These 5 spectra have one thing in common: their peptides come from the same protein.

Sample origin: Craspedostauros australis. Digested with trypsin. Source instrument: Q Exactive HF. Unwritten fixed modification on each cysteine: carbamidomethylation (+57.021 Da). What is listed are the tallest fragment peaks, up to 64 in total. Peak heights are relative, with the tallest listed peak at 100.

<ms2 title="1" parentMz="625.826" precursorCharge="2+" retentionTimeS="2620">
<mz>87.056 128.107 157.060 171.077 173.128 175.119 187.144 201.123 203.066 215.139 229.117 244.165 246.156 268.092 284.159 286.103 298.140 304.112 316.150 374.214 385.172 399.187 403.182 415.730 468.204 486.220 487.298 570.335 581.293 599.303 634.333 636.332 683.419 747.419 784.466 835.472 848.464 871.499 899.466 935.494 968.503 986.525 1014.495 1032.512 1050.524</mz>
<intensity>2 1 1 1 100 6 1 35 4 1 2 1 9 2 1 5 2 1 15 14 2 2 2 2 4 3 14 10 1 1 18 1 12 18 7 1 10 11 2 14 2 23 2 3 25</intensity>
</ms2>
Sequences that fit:
- SLDSTLM[Oxidation]IQAR (0.99)
Ion assignments: 173.128 (a2) | 175.119 (y1) | 187.144 (internal TL-28) | 201.123 (b2) | 203.066 (internal DS) | 215.139 (internal TL) | 229.117 (internal LD) | 246.156 (y2) | 286.103 (internal DST-18) | 298.140 (b3-18) | 304.112 (internal DST) | 316.150 (b3) | 374.214 (y3) | 385.172 (b4-18) | 403.182 (b4) | 415.730 (y7-18^2) | 486.220 (b5-18) | 487.298 (y4) | 570.335 (y5-64) | 599.303 (b6-18) | 634.333 (y5) | 683.419 (y6-64) | 747.419 (y6) | 784.466 (y7-64) | 848.464 (y7) | 871.499 (y8-64) | 935.494 (y8) | 986.525 (y9-64) | 1032.512 (y9-18) | 1050.524 (y9)

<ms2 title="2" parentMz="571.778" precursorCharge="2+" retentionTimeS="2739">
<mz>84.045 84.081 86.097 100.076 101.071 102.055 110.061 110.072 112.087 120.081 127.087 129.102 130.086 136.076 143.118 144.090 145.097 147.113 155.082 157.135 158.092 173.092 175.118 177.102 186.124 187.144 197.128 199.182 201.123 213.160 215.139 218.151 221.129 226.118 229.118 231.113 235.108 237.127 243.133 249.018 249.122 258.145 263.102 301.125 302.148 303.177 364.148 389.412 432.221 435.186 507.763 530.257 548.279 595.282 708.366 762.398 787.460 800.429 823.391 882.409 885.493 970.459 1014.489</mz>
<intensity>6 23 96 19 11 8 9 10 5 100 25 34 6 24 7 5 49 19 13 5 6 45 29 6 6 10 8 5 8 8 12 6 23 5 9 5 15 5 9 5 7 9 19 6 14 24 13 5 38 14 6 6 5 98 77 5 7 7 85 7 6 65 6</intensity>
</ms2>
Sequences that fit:
- ATFDLYEGAR (0.99)
Ion assignments: 84.045 (immonium E-18) | 86.097 (immonium L/I) | 102.055 (immonium E) | 112.087 (immonium R-17) | 120.081 (immonium F) | 136.076 (immonium Y) | 145.097 (a2) | 155.082 (b2-18) | 158.092 (y1-17) | 173.092 (b2) | 175.118 (y1) | 201.123 (internal DL-28) | 221.129 (internal TF-28) | 229.118 (internal DL) | 231.113 (internal TF-18) | 235.108 (internal FD-28) | 249.122 (internal TF) | 263.102 (internal FD) | 302.148 (b3-18) | 303.177 (y3) | 364.148 (internal TFD) | 432.221 (y4) | 435.186 (b4) | 530.257 (b5-18) | 595.282 (y5) | 708.366 (y6) | 823.391 (y7) | 970.459 (y8)

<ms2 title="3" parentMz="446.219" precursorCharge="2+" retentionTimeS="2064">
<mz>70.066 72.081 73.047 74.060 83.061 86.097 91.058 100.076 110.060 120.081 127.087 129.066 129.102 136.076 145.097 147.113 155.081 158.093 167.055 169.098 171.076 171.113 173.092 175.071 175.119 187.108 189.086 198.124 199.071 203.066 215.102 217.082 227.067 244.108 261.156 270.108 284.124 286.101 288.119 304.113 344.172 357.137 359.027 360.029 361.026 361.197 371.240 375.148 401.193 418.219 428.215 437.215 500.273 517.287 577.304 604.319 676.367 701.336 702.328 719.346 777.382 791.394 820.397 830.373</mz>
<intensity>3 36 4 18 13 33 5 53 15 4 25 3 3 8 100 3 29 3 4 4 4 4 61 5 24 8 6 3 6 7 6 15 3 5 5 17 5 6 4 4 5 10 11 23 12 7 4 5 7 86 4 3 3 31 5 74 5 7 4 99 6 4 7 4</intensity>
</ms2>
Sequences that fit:
- ATDSVGWR (0.99)
Ion assignments: 72.081 (immonium V) | 74.060 (immonium T) | 145.097 (a2) | 155.081 (b2-18) | 158.093 (y1-17) | 169.098 (internal SV-18) | 173.092 (b2) | 175.071 (internal DS-28) | 175.119 (y1) | 187.108 (internal SV) | 189.086 (internal TD-28) | 199.071 (internal TD-18) | 203.066 (internal DS) | 217.082 (internal TD) | 244.108 (internal GW) | 270.108 (b3-18) | 286.101 (internal TDS-18) | 288.119 (b3) | 304.113 (internal TDS) | 344.172 (y2-17) | 357.137 (b4-18) | 361.197 (y2) | 375.148 (b4) | 401.193 (y3-17) | 418.219 (y3) | 437.215 (parent-18^2) | 517.287 (y4) | 604.319 (y5) | 701.336 (y6-18) | 719.346 (y6) | 820.397 (y7)

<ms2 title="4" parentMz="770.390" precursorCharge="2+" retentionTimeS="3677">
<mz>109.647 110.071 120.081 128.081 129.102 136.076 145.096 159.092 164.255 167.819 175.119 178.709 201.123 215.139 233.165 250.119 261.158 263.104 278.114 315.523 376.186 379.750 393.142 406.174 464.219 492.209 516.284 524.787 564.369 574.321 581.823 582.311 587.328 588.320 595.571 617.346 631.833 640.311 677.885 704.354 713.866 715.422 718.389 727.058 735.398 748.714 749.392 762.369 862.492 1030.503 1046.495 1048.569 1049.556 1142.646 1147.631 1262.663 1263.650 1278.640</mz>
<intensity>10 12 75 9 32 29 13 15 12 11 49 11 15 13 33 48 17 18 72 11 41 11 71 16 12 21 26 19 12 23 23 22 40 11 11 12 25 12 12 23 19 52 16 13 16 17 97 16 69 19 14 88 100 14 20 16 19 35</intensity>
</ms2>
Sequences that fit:
- NYDVWFKANNLR (0.99)
Ion assignments: 120.081 (immonium F) | 136.076 (immonium Y) | 159.092 (immonium W) | 175.119 (y1) | 250.119 (a2) | 278.114 (b2) | 393.142 (b3) | 492.209 (b4) | 516.284 (y4) | 524.787 (y8^2) | 574.321 (y9^2) | 587.328 (y5) | 631.833 (y10^2) | 704.354 (y11-18^2) | 715.422 (y6) | 862.492 (y7) | 1048.569 (y8) | 1147.631 (y9) | 1262.663 (y10)

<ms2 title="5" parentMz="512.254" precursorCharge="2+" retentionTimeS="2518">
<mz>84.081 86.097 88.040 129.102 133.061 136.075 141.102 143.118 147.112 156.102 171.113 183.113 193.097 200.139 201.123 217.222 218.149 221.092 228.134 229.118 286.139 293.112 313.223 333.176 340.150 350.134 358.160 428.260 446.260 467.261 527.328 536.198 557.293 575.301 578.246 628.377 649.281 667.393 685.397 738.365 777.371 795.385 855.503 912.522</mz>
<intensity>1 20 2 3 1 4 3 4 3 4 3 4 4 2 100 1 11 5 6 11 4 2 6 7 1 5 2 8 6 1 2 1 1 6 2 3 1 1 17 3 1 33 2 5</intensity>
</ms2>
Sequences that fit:
- DIGYELDAK (0.99)
Ion assignments: 84.081 (immonium K-17) | 86.097 (immonium L/I) | 88.040 (a1) | 129.102 (y1-18) | 136.075 (immonium Y) | 143.118 (internal IG-28) | 147.112 (y1) | 171.113 (internal IG) | 193.097 (internal GY-28) | 200.139 (y2-18) | 201.123 (a2) | 218.149 (y2) | 221.092 (internal GY) | 229.118 (b2) | 286.139 (b3) | 293.112 (internal YE) | 333.176 (y3) | 340.150 (internal ELD-18) | 350.134 (internal GYE) | 358.160 (internal ELD) | 446.260 (y4) | 557.293 (y5-18) | 575.301 (y5) | 578.246 (b5) | 738.365 (y6) | 777.371 (y7-18) | 795.385 (y7)

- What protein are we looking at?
  VWFD domain-containing protein (CAUS1442_LOCUS2812, A0A7R9WQ56).

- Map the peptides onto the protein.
  ATDSVGWR (453-460), DIGYELDAK (481-489), ATFDLYEGAR (490-499), SLDSTLMIQAR (793-803), NYDVWFKANNLR (876-887).

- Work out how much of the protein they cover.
  Coverage 4% (50/1328 residues).